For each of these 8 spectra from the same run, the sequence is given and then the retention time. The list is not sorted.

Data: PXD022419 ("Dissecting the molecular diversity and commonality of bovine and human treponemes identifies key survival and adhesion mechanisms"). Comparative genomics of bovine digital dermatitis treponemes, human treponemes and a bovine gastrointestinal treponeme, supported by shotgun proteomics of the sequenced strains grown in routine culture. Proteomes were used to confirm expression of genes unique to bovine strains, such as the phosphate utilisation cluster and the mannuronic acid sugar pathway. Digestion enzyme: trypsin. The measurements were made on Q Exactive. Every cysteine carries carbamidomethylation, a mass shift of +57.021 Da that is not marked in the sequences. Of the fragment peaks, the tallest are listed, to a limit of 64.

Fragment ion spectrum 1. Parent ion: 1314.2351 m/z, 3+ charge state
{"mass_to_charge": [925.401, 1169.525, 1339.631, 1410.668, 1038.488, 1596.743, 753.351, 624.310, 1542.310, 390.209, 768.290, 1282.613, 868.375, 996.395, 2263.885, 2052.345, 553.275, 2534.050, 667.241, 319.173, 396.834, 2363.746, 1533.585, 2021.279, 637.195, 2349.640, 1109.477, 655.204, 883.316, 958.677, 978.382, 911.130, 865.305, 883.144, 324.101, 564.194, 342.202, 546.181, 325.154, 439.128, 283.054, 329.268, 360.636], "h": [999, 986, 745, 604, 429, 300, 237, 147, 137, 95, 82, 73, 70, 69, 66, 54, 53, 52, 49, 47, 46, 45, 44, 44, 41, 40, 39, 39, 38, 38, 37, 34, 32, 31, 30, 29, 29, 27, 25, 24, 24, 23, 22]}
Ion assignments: 319.173 y3 +GSR, 390.209 y4 +A, 553.275 y5 +Y, 624.310 y6 +A, 753.351 y7 +E, 868.375 y8 +D, 925.401 y9 +G, 1038.488 y10 +I, 1169.525 y11 +M, 1282.613 y12 +I, 1339.631 y13 +G, 1410.668 y14 +A, 1596.743 y15 +W, 655.204 b5, 768.290 b6 +I, 883.316 b7 +D, 996.395 b8 +L, 1109.477 b9 +L, 637.195 b5-H2O, 865.305 b7-H2O, 978.382 b8-H2O, 324.101 internal CY, 342.202 internal IDL, 439.128 internal DCY
ID: SEDCYIDLLTDSGTNAMSDQQWAGIMIGDEAYAGSR [99%]
Retention time: 84.3 min

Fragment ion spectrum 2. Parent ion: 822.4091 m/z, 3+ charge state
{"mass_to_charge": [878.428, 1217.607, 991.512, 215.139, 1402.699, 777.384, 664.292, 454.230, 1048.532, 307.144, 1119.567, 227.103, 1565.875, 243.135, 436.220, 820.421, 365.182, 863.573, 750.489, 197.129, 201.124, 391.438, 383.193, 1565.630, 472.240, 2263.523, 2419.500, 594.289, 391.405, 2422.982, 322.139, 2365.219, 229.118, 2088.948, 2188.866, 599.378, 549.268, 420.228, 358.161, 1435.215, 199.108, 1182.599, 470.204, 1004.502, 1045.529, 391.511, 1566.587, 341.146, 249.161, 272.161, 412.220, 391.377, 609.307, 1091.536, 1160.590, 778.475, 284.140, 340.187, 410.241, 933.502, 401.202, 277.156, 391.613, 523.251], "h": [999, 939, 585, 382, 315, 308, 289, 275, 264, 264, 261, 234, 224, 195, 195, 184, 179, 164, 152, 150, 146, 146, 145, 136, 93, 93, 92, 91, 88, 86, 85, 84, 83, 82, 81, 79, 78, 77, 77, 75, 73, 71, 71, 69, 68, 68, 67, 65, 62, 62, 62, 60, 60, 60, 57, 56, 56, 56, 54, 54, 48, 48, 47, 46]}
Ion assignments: 307.144 y2 +CK, 420.228 y3 +L, 549.268 y4 +E, 664.292 y5 +D, 777.384 y6 +I, 878.428 y7 +T, 991.512 y8 +I, 1217.607 y10 +PE, 609.307 y10^2, 243.135 b2 +EI, 401.202 b4 +AS, 472.240 b5 +A, 383.193 b4-H2O, 454.230 b5-H2O, 215.139 a2, 199.108 internal PE-CO, 201.124 internal IS, 227.103 internal PE, 229.118 internal ID, 249.161 internal YI-CO, 272.161 internal IAS, 277.156 internal YI, 322.139 internal SAY, 340.187 internal PEI, 341.146 internal NPE, 358.161 internal IDE
ID: EIASAISAYIDNPEITIDELCK [99%]
Retention time: 78.2 min

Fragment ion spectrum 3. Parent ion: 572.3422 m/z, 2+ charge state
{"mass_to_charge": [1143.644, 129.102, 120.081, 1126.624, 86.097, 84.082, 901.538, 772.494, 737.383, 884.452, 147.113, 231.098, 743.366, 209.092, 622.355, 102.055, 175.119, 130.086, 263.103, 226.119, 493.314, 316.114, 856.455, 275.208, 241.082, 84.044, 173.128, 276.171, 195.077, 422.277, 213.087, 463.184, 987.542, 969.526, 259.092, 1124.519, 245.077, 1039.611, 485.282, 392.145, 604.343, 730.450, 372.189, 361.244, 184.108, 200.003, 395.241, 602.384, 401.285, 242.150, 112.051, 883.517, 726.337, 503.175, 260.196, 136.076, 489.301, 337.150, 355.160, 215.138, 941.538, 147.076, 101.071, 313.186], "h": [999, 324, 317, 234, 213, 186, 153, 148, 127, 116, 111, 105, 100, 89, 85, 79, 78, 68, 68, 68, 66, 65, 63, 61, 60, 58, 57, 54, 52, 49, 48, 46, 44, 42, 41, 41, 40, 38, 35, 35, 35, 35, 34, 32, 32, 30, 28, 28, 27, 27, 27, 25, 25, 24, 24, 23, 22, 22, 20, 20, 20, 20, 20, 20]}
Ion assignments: 147.113 y1 +K, 260.196 y2 +L, 361.244 y3 +T, 489.301 y4 +Q, 602.384 y5 +L, 772.494 y7 +GL, 901.538 y8 +E, 372.189 b3 +NKE, 129.102 y1-H2O, 130.086 y1-NH3, 883.517 y8-H2O, 226.119 b2-NH3, 355.160 b3-NH3, 84.044 imm E-H2O, 84.082 imm K-NH3, 86.097 imm L/I, 101.071 imm Q, 102.055 imm E
ID: NKEGLLQTLK [99%]
Probably co-isolated: RQESLELIR/2 at m/z 572.33, with 175.119 y1, 401.285 y3, 730.450 y6, 743.366 b6, 856.455 b7, 987.542 y8
Retention time: 33.6 min

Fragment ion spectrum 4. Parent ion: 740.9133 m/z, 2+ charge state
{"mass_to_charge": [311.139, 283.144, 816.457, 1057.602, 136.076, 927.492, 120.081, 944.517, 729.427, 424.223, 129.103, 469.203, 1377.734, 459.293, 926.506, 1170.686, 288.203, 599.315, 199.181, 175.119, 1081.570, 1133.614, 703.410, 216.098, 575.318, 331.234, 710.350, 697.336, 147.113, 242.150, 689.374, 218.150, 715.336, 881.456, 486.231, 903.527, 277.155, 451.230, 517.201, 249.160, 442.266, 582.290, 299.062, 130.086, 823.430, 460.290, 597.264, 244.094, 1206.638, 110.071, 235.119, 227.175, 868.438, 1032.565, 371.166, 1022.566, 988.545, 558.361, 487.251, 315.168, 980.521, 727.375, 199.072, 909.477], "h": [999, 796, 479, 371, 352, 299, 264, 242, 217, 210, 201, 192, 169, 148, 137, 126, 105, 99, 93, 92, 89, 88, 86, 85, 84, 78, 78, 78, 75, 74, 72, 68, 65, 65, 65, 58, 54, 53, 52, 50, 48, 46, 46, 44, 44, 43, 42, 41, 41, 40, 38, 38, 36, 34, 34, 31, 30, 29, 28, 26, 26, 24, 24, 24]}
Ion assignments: 147.113 y1 +K, 218.150 y2 +A, 331.234 y3 +I, 459.293 y4 +Q, 558.361 y5 +V, 729.427 y7 +GN, 816.457 y8 +S, 944.517 y9 +Q, 1057.602 y10 +I, 1170.686 y11 +I, 311.139 b2 +FY, 424.223 b3 +I, 129.103 y1-H2O, 130.086 y1-NH3, 442.266 y4-NH3, 926.506 y9-H2O, 927.492 y9-NH3, 283.144 a2, 199.181 internal II-CO, 216.098 internal QS, 227.175 internal II, 242.150 internal IQ, 249.160 internal YI-CO, 277.155 internal YI, 120.081 imm F, 136.076 imm Y
ID: FYIIQSGNVQIAK [99%]
Retention time: 52.6 min

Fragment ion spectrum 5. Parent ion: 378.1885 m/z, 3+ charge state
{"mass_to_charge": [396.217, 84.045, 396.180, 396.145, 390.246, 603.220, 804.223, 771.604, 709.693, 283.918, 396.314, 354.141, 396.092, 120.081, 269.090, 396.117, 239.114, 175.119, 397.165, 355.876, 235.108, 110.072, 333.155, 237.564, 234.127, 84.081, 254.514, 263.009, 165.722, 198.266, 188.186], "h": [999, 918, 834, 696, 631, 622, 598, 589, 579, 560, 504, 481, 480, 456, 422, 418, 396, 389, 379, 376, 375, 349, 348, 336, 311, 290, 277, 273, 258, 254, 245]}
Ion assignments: 175.119 y1 +R, 390.246 y3 +SK, 239.114 b2 +TH, 354.141 b3 +D, 84.045 imm Q-NH3, 84.081 imm K-NH3, 110.072 imm H, 120.081 imm F
ID: THDFQNSKR [90%]
Retention time: 12.6 min

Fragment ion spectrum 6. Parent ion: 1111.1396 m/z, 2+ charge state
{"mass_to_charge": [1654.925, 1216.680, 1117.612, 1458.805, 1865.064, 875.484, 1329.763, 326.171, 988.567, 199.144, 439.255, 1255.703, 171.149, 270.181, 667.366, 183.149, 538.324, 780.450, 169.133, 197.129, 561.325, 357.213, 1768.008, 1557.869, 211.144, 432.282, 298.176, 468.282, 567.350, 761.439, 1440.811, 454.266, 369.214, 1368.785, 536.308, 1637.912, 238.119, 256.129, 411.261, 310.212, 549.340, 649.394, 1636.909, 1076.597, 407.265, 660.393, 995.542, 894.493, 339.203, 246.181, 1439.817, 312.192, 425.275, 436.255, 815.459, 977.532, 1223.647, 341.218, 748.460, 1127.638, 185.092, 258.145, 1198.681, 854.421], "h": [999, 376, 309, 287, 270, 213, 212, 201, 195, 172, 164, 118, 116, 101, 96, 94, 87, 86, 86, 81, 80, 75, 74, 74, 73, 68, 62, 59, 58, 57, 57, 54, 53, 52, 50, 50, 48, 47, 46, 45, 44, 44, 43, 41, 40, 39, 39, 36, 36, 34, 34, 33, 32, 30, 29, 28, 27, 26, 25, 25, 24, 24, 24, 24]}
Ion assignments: 246.181 y2 +VK, 432.282 y4 +SV, 561.325 y5 +E, 660.393 y6 +V, 761.439 y7 +T, 875.484 y8 +N, 988.567 y9 +L, 1117.612 y10 +E, 1216.680 y11 +V, 1329.763 y12 +I, 1458.805 y13 +E, 1557.869 y14 +V, 1654.925 y15 +P, 1768.008 y16 +L, 1865.064 y17 +P, 199.144 b2 +VV, 270.181 b3 +A, 357.213 b4 +S, 454.266 b5 +P, 567.350 b6 +L, 1636.909 y15-H2O, 1637.912 y15-NH3, 339.203 b4-H2O, 436.255 b5-H2O, 549.340 b6-H2O, 171.149 a2, 169.133 internal PV-CO, 183.149 internal PL-CO, 185.092 internal SP, 197.129 internal PV, 211.144 internal PL, 238.119 internal ASP-H2O, 256.129 internal ASP, 258.145 internal VAS, 298.176 internal SPL, 310.212 internal LPV, 326.171 internal PVE, 369.214 internal ASPL, 407.265 internal PLPV, 439.255 internal LPVE, 536.308 internal PLPVE, 538.324 internal PVEIV, 649.394 internal PLPVEI, 667.366 internal PVEIVE
ID: VVASPLPVEIVELNTVESVVK [99%]
Retention time: 78.6 min

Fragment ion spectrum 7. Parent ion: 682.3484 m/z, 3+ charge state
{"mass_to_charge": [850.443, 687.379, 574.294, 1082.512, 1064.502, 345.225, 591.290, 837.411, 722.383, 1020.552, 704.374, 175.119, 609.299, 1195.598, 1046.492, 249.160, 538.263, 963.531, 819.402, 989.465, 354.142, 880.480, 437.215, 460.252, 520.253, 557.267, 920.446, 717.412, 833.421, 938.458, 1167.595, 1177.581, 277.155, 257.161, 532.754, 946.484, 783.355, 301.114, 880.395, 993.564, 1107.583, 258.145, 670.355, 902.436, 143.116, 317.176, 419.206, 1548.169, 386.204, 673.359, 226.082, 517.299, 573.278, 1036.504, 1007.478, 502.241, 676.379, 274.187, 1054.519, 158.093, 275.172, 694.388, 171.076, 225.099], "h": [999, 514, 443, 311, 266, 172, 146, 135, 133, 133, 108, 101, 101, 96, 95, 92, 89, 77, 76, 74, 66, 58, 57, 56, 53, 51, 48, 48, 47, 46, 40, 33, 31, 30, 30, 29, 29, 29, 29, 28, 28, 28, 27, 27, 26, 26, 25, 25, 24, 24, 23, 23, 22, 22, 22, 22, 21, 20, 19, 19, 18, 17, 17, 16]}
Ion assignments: 175.119 y1 +R, 274.187 y2 +V, 345.225 y3 +A, 460.252 y4 +D, 574.294 y5 +N, 687.379 y6 +L, 850.443 y7 +Y, 963.531 y8 +I, 1020.552 y9 +G, 1107.583 y10 +S, 437.215 b4, 538.263 b5 +T, 609.299 b6 +A, 722.383 b7 +I, 837.411 b8 +D, 419.206 b8^2, 938.458 b9 +T, 1082.512 b11 +SG, 1195.598 b12 +I, 158.093 y1-NH3, 257.161 y2-NH3, 557.267 y5-NH3, 670.355 y6-NH3, 833.421 y7-NH3, 520.253 b5-H2O, 591.290 b6-H2O, 704.374 b7-H2O, 819.402 b8-H2O, 920.446 b9-H2O, 1007.478 b10-H2O, 1064.502 b11-H2O, 532.754 b11-H2O^2, 1177.581 b12-H2O, 694.388 a7, 1054.519 a11, 1167.595 a12, 249.160 internal IY-CO, 258.145 internal SGI, 277.155 internal IY, 301.114 internal NDA
ID: EGIHTAIDTSGIYLNDAVR [99%]
Probably co-isolated: QNQLYSILEQK/2 at m/z 682.36, with 275.172 y2, 517.299 y4, 717.412 y6, 880.480 y7, 993.564 y8
Retention time: 53.6 min

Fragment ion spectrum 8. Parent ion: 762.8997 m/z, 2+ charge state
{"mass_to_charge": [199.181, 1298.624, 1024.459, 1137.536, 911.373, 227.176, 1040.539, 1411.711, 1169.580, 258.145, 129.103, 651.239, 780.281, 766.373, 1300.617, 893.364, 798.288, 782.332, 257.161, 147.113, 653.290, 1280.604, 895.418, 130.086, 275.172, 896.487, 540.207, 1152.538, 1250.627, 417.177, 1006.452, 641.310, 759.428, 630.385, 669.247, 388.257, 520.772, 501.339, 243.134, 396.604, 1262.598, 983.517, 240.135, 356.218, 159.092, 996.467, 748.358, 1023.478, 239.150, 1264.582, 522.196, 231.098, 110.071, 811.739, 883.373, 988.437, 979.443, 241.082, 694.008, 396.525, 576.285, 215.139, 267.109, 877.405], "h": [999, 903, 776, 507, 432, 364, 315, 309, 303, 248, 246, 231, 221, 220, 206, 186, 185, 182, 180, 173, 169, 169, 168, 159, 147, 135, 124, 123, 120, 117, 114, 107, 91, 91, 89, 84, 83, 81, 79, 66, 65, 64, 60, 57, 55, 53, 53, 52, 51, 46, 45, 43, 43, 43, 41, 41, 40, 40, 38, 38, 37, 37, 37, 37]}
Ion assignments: 147.113 y1 +K, 275.172 y2 +Q, 388.257 y3 +L, 501.339 y4 +L, 630.385 y5 +E, 759.428 y6 +E, 896.487 y7 +H, 983.517 y8 +S, 1040.539 y9 +G, 520.772 y9^2, 1169.580 y10 +E, 1298.624 y11 +E, 1411.711 y12 +I, 227.176 b2 +II, 356.218 b3 +E, 766.373 b7, 895.418 b8 +E, 1024.459 b9 +E, 1137.536 b10 +L, 1250.627 b11 +L, 129.103 y1-H2O, 130.086 y1-NH3, 257.161 y2-H2O, 258.145 y2-NH3, 576.285 y10-H2O^2, 1280.604 y11-H2O, 748.358 b7-H2O, 877.405 b8-H2O, 1006.452 b9-H2O, 199.181 a2, 996.467 a9, 215.139 internal IE-CO, 243.134 internal IE, 267.109 internal HE, 110.071 imm H
ID: IIEEGSHEELLQK [99%]
Retention time: 32.6 min